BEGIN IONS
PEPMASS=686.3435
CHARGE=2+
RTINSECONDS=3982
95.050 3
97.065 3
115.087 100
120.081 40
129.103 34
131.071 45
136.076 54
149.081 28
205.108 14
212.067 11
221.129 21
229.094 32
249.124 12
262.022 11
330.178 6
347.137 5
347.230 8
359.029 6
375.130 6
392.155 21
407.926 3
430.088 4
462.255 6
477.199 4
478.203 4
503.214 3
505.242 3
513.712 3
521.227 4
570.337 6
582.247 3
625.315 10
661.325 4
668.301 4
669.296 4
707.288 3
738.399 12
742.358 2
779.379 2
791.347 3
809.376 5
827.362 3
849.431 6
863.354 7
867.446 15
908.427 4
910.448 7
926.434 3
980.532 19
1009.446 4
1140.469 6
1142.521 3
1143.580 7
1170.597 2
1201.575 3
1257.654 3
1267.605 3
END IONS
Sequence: NNYLEIYDLSK, probability 0.99
Elemental formula: C62H94N14O21
Monoisotopic mass: 1370.6718 Da
Error: +0.5 ppm
Cleavages seen: 8 of 10
Explained peaks:
136.08 → imm(Y)
129.10 → y1-H2O
229.09 → b2
392.16 → b3
980.53 → y8
867.45 → y7
738.40 → y6
212.07 → b2-NH3
625.32 → y5
347.23 → y3
910.45 → b7
1143.58 → y9
375.13 → b3-NH3
462.26 → y4
849.43 → y7-H2O
521.23 → int. EIYD
505.24 → b4
1257.65 → y10

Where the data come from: Source organism: Plasmodium falciparum 3D7. Recorded for this sample: strain: 3D7. The protease used was trypsin. Acquisition details: instrument Q Exactive HF-X, fragmentation HCD.